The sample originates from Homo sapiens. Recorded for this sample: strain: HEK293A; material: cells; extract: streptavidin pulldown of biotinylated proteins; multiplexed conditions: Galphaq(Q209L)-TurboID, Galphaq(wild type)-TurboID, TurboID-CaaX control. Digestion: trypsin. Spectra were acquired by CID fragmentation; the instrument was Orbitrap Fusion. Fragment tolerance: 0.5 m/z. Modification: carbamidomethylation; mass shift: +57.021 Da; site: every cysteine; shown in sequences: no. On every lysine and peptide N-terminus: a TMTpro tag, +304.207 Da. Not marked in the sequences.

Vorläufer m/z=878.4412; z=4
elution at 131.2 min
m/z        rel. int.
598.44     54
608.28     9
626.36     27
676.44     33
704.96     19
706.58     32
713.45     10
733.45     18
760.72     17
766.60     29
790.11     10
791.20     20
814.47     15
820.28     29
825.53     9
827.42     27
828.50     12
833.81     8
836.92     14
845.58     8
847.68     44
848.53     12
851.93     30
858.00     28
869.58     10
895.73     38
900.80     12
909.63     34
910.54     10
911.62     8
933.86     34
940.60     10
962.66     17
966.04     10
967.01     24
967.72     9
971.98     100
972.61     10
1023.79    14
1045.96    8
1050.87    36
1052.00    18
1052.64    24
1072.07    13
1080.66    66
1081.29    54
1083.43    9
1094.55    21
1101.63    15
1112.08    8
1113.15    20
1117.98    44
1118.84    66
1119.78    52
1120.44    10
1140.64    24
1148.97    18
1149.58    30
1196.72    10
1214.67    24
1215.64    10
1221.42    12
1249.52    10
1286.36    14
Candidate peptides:
* ASYPCMSLHGGIDQYDRDSIINDFK	0.99
Mods: only the fixed ones | Molecular formula: C141[13C]14H238N36[15N]4O48S2 | Explained intensity: 47% | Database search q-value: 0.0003 | Observed mass: 3509.736 Da | Residues the ladder does not order: A1-Y3, P4-L8, Y15-D16, R17-D18, S19-I20, F24-K25
Annotation: 598.44 [y(2)], 713.45 [y(3)], 827.42 [y(4)], 940.60 [y(5)], 1140.64 [y(7)], 706.58 [y(9)++], 845.58 [y(11)++], 909.63 [y(12)++], 967.01 [y(13)++], 1023.79 [y(14)++], 1080.66 [y(16)++], 626.36 [b(3)], 1214.67 [b(8)], 676.44 [b(9)++], 704.96 [b(10)++], 733.45 [b(11)++], 790.11 [b(12)++], 847.68 [b(13)++], 1050.87 [b(16)++], 1286.36 [b(20)++], 895.73 [b(21)+++], 971.98 [b(23)+++], 828.50 [y(4) iso1], 1215.64 [b(8) iso1]